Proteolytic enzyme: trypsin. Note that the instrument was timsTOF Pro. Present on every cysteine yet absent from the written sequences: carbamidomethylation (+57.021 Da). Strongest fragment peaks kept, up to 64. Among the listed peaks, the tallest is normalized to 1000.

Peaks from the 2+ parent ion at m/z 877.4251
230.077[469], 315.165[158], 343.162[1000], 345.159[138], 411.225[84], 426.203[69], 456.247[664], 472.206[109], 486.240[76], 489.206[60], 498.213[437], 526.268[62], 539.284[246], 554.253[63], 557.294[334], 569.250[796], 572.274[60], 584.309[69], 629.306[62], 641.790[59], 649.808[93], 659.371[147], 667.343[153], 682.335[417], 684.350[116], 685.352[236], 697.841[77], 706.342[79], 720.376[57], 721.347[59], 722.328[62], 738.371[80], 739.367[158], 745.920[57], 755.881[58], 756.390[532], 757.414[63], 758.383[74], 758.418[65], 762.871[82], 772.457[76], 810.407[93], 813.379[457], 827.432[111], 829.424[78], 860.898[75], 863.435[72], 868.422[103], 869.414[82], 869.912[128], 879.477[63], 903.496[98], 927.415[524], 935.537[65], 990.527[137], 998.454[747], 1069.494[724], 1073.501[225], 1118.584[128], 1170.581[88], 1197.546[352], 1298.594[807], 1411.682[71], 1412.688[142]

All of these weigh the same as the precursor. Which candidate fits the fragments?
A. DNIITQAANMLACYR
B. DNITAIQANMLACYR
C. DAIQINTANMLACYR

(A)

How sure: 0.99
Assignments:
498.213 → y3
569.250 → y4
682.335 → y5
813.379 → y6
927.415 → y7
998.454 → y8
1069.494 → y9
1197.546 → y10
1298.594 → y11
649.808 → y11++
1411.682 → y12
706.342 → y12++
230.077 → b2
343.162 → b3
456.247 → b4
557.294 → b5
685.352 → b6
756.390 → b7
827.432 → b8
539.284 → b5-H2O
667.343 → b6-H2O
739.367 → b7-NH3
810.407 → b8-NH3
315.165 → a3
868.422 → precursor-H2O++
345.159 → internal LAC